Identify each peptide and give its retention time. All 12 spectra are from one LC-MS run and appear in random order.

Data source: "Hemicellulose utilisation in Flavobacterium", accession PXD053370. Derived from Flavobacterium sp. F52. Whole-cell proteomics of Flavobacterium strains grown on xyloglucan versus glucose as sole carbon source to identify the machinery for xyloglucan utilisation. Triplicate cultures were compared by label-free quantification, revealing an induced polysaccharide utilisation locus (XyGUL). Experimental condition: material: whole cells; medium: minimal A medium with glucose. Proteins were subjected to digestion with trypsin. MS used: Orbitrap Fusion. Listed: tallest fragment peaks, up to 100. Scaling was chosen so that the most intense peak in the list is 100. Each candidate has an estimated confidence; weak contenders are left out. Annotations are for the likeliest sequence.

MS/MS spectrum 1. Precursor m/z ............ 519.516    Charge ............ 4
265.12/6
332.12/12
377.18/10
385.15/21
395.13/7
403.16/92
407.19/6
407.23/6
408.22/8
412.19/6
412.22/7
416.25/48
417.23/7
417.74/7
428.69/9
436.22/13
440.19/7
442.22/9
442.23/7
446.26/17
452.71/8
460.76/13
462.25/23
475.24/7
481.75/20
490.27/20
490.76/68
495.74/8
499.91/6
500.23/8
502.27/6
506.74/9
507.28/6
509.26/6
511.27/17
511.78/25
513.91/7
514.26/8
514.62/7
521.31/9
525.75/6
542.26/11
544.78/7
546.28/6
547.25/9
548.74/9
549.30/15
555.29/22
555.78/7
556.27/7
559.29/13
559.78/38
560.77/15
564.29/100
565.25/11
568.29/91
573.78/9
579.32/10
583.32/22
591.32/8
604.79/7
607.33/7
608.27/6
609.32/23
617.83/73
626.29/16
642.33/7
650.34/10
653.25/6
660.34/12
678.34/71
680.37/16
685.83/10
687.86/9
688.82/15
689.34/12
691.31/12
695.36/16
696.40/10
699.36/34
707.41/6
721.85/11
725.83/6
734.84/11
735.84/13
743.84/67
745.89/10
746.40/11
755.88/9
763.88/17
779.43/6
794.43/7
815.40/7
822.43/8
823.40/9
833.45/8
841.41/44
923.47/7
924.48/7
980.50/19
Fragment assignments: 446.26 -> y4 | 583.32 -> y5 | 696.40 -> y6 | 833.45 -> y7 | 460.76 -> y8^2 | 511.27 -> y9^2 | 568.29 -> y10^2 | 617.83 -> y11^2 | 412.22 -> y11^3 | 699.36 -> y12^2 | 763.88 -> y13^2 | 436.22 -> b4 | 549.30 -> b5 | 678.34 -> b6 | 841.41 -> b7 | 815.40 -> b14^2 | 502.27 -> y9-H2O^2 | 559.29 -> y10-H2O^2 | 559.78 -> y10-NH3^2 | 609.32 -> y11-NH3^2 | 660.34 -> b6-H2O | 823.40 -> b7-H2O | 408.22 -> a4 | 377.18 -> internal YVN | 440.19 -> internal NTSH | 475.24 -> internal SHIH
Peptide: SKGYLEYVNTSHIHDLAK (confident, 99%)
Retention time: 27.0 min

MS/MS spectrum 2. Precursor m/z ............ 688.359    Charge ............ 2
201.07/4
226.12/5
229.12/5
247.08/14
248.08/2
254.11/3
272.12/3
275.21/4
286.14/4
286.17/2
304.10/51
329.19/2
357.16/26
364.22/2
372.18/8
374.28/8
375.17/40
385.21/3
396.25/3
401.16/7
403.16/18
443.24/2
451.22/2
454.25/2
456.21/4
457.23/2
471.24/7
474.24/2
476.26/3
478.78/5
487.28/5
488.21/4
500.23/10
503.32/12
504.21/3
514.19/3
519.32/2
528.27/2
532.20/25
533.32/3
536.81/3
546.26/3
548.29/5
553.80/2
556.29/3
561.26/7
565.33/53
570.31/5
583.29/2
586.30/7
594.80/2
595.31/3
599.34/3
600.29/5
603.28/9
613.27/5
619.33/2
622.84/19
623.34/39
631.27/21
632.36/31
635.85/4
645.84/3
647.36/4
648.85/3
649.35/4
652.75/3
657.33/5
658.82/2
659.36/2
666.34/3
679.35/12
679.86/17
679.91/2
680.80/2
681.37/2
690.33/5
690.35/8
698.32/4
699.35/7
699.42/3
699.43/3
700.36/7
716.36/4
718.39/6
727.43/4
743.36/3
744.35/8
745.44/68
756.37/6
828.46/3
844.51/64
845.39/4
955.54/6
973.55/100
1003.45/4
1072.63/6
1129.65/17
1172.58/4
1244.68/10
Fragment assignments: 374.28 -> y3 | 503.32 -> y4 | 632.36 -> y5 | 745.44 -> y6 | 844.51 -> y7 | 973.55 -> y8 | 487.28 -> y8^2 | 1072.63 -> y9 | 536.81 -> y9^2 | 1129.65 -> y10 | 565.33 -> y10^2 | 1244.68 -> y11 | 622.84 -> y11^2 | 247.08 -> b2 | 304.10 -> b3 | 403.16 -> b4 | 532.20 -> b5 | 631.27 -> b6 | 744.35 -> b7 | 727.43 -> y6-H2O | 364.22 -> y6-H2O^2 | 955.54 -> y8-H2O | 514.19 -> b5-H2O | 375.17 -> a4 | 504.21 -> a5 | 603.28 -> a6 | 716.36 -> a7 | 679.35 -> precursor-H2O^2 | 229.12 -> internal VE | 272.12 -> internal DGV | 286.14 -> internal GVE | 372.18 -> internal LEE | 401.16 -> internal DGVE | 679.86 -> precursor-H2O^2 iso1
Peptide: MDGVEVLEEVKK (confident, 99%)
Retention time: 30.4 min

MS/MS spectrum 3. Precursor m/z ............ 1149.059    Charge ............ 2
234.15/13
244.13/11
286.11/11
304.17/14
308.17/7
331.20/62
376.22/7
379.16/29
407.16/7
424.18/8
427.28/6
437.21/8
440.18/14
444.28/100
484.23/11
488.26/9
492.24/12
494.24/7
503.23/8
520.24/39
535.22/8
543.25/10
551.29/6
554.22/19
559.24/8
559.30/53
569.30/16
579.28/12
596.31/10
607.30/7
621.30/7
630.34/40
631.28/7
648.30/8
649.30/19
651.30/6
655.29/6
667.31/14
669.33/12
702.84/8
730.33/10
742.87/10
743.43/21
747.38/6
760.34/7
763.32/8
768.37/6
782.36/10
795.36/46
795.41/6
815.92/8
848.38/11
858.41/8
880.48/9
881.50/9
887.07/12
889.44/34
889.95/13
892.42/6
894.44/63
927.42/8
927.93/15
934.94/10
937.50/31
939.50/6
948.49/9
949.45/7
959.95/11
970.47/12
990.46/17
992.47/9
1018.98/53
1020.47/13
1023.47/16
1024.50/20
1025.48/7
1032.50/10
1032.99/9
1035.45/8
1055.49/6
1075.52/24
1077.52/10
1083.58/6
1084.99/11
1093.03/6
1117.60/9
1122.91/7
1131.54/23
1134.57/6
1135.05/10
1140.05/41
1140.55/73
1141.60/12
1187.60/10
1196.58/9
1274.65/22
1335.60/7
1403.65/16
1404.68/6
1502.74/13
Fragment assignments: 234.15 -> y2 | 331.20 -> y3 | 444.28 -> y4 | 559.30 -> y5 | 630.34 -> y6 | 743.43 -> y7 | 880.48 -> y8 | 937.50 -> y9 | 1187.60 -> y11 | 1274.65 -> y12 | 1502.74 -> y14 | 889.44 -> y16^2 | 990.46 -> y18^2 | 1018.98 -> y19^2 | 1075.52 -> y20^2 | 520.24 -> b5 | 667.31 -> b6 | 795.36 -> b7 | 894.44 -> b8 | 1023.47 -> b9 | 927.42 -> b17^2 | 1032.50 -> b19^2 | 742.87 -> y14-H2O^2 | 649.30 -> b6-H2O | 492.24 -> a5 | 1140.05 -> precursor-H2O^2 | 1140.55 -> precursor-NH3^2 | 437.21 -> internal HIAD
Peptide: FLGSDFQVESSYGHIADLPSK (confident, 99%)
Retention time: 38.6 min

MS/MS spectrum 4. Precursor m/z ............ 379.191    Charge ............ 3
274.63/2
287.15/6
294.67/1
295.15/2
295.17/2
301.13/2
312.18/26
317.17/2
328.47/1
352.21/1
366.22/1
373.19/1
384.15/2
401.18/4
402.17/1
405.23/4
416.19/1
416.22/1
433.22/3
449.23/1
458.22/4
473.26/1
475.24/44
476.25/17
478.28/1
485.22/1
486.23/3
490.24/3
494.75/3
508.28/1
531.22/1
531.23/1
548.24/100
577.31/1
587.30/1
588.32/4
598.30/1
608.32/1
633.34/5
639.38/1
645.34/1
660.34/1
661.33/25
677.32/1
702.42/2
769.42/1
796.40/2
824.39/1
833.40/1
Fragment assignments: 312.18 -> y2 | 475.24 -> y3 | 588.32 -> y4 | 294.67 -> y4^2 | 494.75 -> y7^2 | 433.22 -> b3 | 548.24 -> b4 | 274.63 -> b4^2 | 661.33 -> b5 | 824.39 -> b6 | 295.15 -> y2-NH3 | 458.22 -> y3-NH3 | 486.23 -> y7-NH3^2 | 287.15 -> b2-NH3 | 416.19 -> b3-NH3 | 531.22 -> b4-NH3 | 405.23 -> a3 | 633.34 -> a5 | 796.40 -> a6 | 373.19 -> precursor-H2O^3 | 301.13 -> internal YH | 401.18 -> internal RED
Peptide: FREDLYHR (confident, 99%)
Retention time: 15.4 min

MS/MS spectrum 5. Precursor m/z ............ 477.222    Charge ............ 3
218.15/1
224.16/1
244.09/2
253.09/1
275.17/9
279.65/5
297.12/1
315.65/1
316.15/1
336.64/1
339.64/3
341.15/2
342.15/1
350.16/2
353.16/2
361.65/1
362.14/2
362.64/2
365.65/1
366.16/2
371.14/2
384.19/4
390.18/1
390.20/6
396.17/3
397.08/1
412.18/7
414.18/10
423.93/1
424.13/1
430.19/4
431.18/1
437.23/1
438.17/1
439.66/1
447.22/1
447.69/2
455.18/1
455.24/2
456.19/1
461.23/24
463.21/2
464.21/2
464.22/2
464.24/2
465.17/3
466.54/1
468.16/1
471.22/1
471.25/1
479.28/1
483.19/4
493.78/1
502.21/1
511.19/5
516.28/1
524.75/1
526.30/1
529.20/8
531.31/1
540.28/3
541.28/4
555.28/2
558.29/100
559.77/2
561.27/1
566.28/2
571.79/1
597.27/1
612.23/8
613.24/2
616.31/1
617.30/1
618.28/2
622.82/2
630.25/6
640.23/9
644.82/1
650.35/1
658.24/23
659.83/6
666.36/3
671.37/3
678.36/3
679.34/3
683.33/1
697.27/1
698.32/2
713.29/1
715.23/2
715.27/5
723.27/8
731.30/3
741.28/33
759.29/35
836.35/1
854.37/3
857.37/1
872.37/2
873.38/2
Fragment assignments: 218.15 -> y2 | 275.17 -> y3 | 390.20 -> y4 | 461.23 -> y5 | 558.29 -> y6 | 279.65 -> y6^2 | 671.37 -> y7 | 414.18 -> b3 | 529.20 -> b4 | 658.24 -> b5 | 759.29 -> b6 | 872.37 -> b7 | 540.28 -> y6-H2O | 396.17 -> b3-H2O | 511.19 -> b4-H2O | 640.23 -> b5-H2O | 741.28 -> b6-H2O | 371.14 -> b6-H2O^2 | 854.37 -> b7-H2O | 630.25 -> a5 | 731.30 -> a6 | 471.22 -> precursor-H2O^3 | 244.09 -> internal ADG | 253.09 -> internal HD | 412.18 -> internal PADGA | 873.38 -> b7 iso1
Peptide: EFHDETLPADGAK (confident, 99%)
Retention time: 17.3 min

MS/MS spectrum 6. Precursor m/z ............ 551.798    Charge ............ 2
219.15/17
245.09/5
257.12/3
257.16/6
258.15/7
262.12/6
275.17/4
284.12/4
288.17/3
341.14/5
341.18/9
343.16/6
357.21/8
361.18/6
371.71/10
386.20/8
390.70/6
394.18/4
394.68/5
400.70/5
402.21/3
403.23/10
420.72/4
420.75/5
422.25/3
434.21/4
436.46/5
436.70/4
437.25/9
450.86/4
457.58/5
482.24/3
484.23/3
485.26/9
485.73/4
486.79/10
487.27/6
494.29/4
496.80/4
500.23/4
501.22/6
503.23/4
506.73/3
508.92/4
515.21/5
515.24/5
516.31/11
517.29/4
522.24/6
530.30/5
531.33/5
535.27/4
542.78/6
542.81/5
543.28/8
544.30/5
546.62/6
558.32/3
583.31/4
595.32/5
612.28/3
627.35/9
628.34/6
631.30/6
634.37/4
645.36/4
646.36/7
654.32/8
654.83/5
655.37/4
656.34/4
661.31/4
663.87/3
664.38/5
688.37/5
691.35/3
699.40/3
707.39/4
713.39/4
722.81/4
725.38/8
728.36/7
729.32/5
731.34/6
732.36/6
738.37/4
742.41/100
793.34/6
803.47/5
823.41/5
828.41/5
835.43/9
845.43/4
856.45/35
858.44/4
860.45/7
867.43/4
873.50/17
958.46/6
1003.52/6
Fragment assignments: 275.17 -> y2 | 403.23 -> y3 | 516.31 -> y4 | 645.36 -> y5 | 742.41 -> y6 | 371.71 -> y6^2 | 856.45 -> y7 | 1003.52 -> y8 | 361.18 -> b3 | 386.20 -> y3-NH3 | 627.35 -> y5-H2O | 725.38 -> y6-NH3 | 219.15 -> a2 | 543.28 -> precursor-NH3^2 | 341.14 -> internal NPE
Peptide: VFNPEIQQK (confident, 99%)
Retention time: 20.1 min

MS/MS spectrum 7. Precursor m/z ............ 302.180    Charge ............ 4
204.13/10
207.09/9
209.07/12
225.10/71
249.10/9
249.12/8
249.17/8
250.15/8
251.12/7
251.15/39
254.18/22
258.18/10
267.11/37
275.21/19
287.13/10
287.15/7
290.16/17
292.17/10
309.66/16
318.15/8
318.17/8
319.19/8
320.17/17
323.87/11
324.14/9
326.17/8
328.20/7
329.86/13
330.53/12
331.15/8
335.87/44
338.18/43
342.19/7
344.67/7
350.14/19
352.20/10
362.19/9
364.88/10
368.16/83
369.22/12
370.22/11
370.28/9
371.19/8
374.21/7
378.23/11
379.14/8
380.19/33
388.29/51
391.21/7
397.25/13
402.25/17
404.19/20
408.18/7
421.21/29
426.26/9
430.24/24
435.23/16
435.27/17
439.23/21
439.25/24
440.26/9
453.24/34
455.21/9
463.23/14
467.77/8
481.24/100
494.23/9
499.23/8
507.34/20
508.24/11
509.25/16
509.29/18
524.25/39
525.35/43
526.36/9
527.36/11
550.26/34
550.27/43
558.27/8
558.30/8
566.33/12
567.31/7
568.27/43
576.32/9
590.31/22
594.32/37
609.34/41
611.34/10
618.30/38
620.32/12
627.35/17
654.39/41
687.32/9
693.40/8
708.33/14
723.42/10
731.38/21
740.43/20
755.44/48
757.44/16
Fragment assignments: 275.21 -> y2 | 388.29 -> y3 | 525.35 -> y4 | 654.39 -> y5 | 755.44 -> y6 | 378.23 -> y6^2 | 335.87 -> y8^3 | 364.88 -> y9^3 | 338.18 -> b3 | 258.18 -> y2-NH3 | 370.28 -> y3-H2O | 507.34 -> y4-H2O | 369.22 -> y6-H2O^2 | 426.26 -> y7-NH3^2 | 320.17 -> b3-H2O
Peptide: ISHLTEHLKK (confident, 99%)
Retention time: 11.0 min

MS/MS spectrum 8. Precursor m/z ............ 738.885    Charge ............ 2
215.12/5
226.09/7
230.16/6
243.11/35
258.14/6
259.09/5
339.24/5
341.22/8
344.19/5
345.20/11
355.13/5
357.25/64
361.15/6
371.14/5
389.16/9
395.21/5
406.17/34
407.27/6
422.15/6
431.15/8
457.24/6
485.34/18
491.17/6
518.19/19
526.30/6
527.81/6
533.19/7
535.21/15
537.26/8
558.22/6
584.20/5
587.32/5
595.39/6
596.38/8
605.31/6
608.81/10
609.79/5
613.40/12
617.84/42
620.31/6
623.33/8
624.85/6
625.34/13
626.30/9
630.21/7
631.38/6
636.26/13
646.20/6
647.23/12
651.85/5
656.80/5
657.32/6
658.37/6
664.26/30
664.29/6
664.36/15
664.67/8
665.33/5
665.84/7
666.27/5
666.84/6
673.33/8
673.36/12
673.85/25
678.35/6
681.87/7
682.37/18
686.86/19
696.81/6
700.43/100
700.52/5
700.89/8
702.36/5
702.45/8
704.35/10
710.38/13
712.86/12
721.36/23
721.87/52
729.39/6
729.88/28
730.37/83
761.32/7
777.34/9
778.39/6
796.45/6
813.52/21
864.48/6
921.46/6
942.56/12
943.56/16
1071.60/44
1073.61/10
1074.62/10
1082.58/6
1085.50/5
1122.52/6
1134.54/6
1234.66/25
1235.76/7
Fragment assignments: 357.25 -> y3 | 485.34 -> y4 | 613.40 -> y5 | 700.43 -> y6 | 813.52 -> y7 | 407.27 -> y7^2 | 942.56 -> y8 | 1071.60 -> y9 | 1234.66 -> y10 | 617.84 -> y10^2 | 681.87 -> y11^2 | 243.11 -> b2 | 406.17 -> b3 | 535.21 -> b4 | 664.26 -> b5 | 777.34 -> b6 | 665.84 -> b11^2 | 339.24 -> y3-H2O | 596.38 -> y5-NH3 | 518.19 -> b4-NH3 | 647.23 -> b5-NH3 | 657.32 -> b11-NH3^2 | 636.26 -> a5 | 729.88 -> precursor-H2O^2 | 730.37 -> precursor-NH3^2 | 259.09 -> internal EE | 344.19 -> internal SQK | 422.15 -> internal YEE
Peptide: NQYEEISQKPLK (confident, 99%)
Retention time: 17.6 min

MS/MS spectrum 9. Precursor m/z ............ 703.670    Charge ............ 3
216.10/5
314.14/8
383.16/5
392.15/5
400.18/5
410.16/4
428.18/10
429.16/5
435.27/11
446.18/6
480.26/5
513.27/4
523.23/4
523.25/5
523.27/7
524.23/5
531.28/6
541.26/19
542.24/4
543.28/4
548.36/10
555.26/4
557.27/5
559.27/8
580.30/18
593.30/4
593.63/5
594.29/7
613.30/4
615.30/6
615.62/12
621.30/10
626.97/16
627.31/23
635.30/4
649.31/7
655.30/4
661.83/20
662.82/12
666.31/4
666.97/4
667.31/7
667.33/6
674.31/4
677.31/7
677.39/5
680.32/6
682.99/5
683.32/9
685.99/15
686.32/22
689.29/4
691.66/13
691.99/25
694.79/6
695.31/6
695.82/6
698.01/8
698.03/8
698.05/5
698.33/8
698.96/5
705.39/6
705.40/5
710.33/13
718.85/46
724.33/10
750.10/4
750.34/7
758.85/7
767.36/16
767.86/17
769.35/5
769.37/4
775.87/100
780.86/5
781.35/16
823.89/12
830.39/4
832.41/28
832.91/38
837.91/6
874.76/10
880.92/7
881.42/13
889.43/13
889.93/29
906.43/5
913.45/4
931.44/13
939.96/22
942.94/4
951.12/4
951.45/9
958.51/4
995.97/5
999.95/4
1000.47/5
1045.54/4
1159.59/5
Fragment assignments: 435.27 -> y3 | 548.36 -> y4 | 677.39 -> y5 | 958.51 -> y8 | 1045.54 -> y9 | 523.27 -> y9^2 | 1159.59 -> y10 | 580.30 -> y10^2 | 661.83 -> y11^2 | 718.85 -> y12^2 | 775.87 -> y13^2 | 832.41 -> y14^2 | 889.43 -> y15^2 | 939.96 -> y16^2 | 626.97 -> y16^3 | 446.18 -> b4 | 559.27 -> b5 | 710.33 -> y12-NH3^2 | 767.36 -> y13-NH3^2 | 823.89 -> y14-NH3^2 | 880.92 -> y15-NH3^2 | 931.44 -> y16-NH3^2 | 314.14 -> b3-H2O | 428.18 -> b4-H2O | 429.16 -> b4-NH3 | 541.26 -> b5-H2O | 542.24 -> b5-NH3 | 655.30 -> b6-H2O | 769.35 -> b7-H2O | 531.28 -> a5 | 392.15 -> internal NNY | 627.31 -> y16^3 iso1 | 767.86 -> y13-NH3^2 iso1 | 832.91 -> y14^2 iso1 | 881.42 -> y15-NH3^2 iso1
Peptide: ETTNLNNYNSGSHEIFLR (confident, 99%)
Retention time: 27.8 min

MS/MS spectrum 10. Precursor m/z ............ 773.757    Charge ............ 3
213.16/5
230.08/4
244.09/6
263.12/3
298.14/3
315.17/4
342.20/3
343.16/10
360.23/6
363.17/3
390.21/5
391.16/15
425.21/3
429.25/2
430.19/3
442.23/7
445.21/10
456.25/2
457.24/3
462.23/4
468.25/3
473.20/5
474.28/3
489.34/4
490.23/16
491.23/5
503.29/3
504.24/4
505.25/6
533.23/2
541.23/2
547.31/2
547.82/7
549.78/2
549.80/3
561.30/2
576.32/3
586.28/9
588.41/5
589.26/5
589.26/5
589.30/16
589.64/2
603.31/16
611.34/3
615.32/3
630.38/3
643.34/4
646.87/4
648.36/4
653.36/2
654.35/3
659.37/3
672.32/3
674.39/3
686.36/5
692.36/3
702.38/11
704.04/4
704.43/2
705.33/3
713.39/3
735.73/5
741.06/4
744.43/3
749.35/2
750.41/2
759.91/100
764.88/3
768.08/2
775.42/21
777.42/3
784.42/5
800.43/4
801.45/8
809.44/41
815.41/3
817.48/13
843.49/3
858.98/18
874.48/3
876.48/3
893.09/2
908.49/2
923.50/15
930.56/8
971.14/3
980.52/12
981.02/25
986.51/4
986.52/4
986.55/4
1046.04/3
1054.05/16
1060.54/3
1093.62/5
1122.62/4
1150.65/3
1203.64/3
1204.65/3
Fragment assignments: 489.34 -> y4 | 588.41 -> y5 | 817.48 -> y7 | 930.56 -> y8 | 1093.62 -> y9 | 547.31 -> y9^2 | 1150.65 -> y10 | 611.34 -> y11^2 | 646.87 -> y12^2 | 759.91 -> y14^2 | 809.44 -> y15^2 | 858.98 -> y16^2 | 923.50 -> y17^2 | 980.52 -> y18^2 | 1054.05 -> y19^2 | 213.16 -> b2 | 360.23 -> b3 | 474.28 -> b4 | 603.31 -> b5 | 702.38 -> b6 | 801.45 -> b7 | 1204.65 -> y11-NH3 | 800.43 -> y15-H2O^2 | 457.24 -> b4-NH3 | 586.28 -> b5-NH3 | 784.42 -> b7-NH3 | 768.08 -> precursor-NH3^3 | 230.08 -> internal ND | 244.09 -> internal NE | 298.14 -> internal PEA | 343.16 -> internal NEV | 363.17 -> internal AAGY | 391.16 -> internal FNE | 442.23 -> internal NEVV | 490.23 -> internal FNEV | 504.24 -> internal LFNE | 589.26 -> internal PEAAGY | 981.02 -> y18^2 iso1
Peptide: VLFNEVVPEAAGYINDVLTKK (confident, 99%)
Retention time: 44.1 min

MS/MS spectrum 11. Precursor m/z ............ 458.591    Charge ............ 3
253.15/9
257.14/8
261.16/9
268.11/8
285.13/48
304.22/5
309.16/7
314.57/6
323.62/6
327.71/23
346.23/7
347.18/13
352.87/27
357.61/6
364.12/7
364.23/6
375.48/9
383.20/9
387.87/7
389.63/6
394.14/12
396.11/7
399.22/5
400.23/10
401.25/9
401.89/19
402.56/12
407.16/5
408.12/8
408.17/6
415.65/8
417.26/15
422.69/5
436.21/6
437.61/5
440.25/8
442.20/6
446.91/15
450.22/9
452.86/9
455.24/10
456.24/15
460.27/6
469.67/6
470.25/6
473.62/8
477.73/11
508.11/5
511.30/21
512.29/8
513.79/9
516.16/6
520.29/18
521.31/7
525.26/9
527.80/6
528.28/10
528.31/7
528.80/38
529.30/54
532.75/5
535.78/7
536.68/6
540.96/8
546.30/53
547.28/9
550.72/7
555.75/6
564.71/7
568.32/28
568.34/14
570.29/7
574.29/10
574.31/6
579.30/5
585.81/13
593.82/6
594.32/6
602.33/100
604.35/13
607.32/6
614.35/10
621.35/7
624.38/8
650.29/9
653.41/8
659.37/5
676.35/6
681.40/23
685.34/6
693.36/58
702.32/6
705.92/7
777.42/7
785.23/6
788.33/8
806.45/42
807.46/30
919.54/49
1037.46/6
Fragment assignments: 417.26 -> y3 | 546.30 -> y4 | 693.36 -> y5 | 347.18 -> y5^2 | 806.45 -> y6 | 919.54 -> y7 | 460.27 -> y7^2 | 528.80 -> y8^2 | 352.87 -> y8^3 | 602.33 -> y9^2 | 401.89 -> y9^3 | 455.24 -> b4 | 568.32 -> b5 | 681.40 -> b6 | 400.23 -> y3-NH3 | 528.28 -> y4-H2O | 676.35 -> y5-NH3 | 520.29 -> y8-NH3^2 | 593.82 -> y9-NH3^2 | 470.25 -> b8-H2O^2 | 653.41 -> a6 | 364.23 -> internal HLL | 511.30 -> internal LFHL | 594.32 -> y9-NH3^2 iso1
Peptide: GLFHLLFENKR (fairly confident, 90%)
Retention time: 36.3 min

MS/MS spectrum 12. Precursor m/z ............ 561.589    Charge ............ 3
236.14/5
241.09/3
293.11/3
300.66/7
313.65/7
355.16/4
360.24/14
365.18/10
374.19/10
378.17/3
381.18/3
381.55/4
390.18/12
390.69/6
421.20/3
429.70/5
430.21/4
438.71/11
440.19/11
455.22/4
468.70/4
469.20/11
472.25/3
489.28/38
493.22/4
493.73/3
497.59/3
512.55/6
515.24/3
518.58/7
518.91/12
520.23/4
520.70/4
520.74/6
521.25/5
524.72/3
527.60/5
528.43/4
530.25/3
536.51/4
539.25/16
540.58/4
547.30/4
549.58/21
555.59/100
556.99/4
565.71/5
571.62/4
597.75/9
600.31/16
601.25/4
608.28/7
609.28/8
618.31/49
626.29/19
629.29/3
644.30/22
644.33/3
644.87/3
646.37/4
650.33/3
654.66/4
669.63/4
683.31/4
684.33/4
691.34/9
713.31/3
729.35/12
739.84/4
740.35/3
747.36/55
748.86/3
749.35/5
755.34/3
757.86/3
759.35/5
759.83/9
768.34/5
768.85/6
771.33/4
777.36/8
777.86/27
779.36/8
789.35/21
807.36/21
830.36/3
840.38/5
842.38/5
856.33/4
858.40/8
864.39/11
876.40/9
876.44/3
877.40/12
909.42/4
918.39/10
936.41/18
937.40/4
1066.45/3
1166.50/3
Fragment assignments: 360.24 -> y3 | 489.28 -> y4 | 618.31 -> y5 | 747.36 -> y6 | 374.19 -> y6^2 | 876.40 -> y7 | 438.71 -> y7^2 | 520.23 -> y8^2 | 691.34 -> y11^2 | 748.86 -> y12^2 | 777.36 -> y13^2 | 518.58 -> y13^3 | 644.30 -> b6 | 807.36 -> b7 | 936.41 -> b8 | 468.70 -> b8^2 | 597.75 -> b10^2 | 472.25 -> y4-NH3 | 236.14 -> y4-H2O^2 | 600.31 -> y5-H2O | 300.66 -> y5-H2O^2 | 729.35 -> y6-H2O | 365.18 -> y6-H2O^2 | 858.40 -> y7-H2O | 429.70 -> y7-H2O^2 | 739.84 -> y12-H2O^2 | 740.35 -> y12-NH3^2 | 768.34 -> y13-H2O^2 | 768.85 -> y13-NH3^2 | 440.19 -> b4-H2O | 539.25 -> b5-H2O | 626.29 -> b6-H2O | 313.65 -> b6-H2O^2 | 789.35 -> b7-H2O | 918.39 -> b8-H2O | 524.72 -> b9-NH3^2 | 759.83 -> b13-H2O^2 | 555.59 -> precursor-H2O^3 | 518.91 -> y13^3 iso1
Peptide: EGDRVSYEEEEGRK (confident, 99%)
Retention time: 11.8 min